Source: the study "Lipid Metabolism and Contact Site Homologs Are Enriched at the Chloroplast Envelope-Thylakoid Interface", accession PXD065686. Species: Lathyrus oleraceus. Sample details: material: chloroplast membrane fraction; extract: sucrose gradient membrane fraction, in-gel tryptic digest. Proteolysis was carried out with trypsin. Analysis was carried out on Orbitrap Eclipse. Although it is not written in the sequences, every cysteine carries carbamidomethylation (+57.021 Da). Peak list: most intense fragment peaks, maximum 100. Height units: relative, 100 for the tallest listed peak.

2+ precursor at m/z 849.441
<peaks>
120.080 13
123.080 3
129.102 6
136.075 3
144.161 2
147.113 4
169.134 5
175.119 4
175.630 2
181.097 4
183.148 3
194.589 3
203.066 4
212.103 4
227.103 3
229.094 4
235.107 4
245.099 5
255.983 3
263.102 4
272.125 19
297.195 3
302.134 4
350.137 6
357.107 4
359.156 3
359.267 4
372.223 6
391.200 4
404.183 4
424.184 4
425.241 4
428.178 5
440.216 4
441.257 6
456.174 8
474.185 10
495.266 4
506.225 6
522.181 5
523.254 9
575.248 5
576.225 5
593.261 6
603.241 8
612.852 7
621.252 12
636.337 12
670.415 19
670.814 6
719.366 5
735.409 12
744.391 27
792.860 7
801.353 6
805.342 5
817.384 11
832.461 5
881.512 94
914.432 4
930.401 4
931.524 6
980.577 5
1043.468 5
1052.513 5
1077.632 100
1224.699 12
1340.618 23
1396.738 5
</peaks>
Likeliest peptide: SDVGDFPVPNPDVLVK
Estimated confidence: 99%
Molecular formula: C77H120N18O25
Monoisotopic mass: 1696.8672 Da
Intensity explained: 65%
Backbone bonds with an ion: 11 of 15
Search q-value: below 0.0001
Organism: Pisum sativum
Measured neutral mass: 1696.867 Da
Fragment matches:
1077.632  y10+
881.512  y8+
272.125  internal-DVG
670.415  y6+
120.080  immonium F
1224.699  y11+
621.252  b6+
636.337  internal-PNPDVL
817.384  b8+
474.185  b5+
523.254  internal-PNPDV
456.174  b5-H2O+
603.241  b6-H2O+
612.852  y11++
441.257  y8++
593.261  a6+
129.102  y1-H2O+
980.577  y9+
1396.738  y13+
212.103  internal-PN
914.432  b9+
147.113  y1+
203.066  b2+
359.267  y3+
302.134  b3+
424.184  internal-PNPD
425.241  internal-PDVL
235.107  internal-DF-CO
263.102  internal-DF
359.156  b4+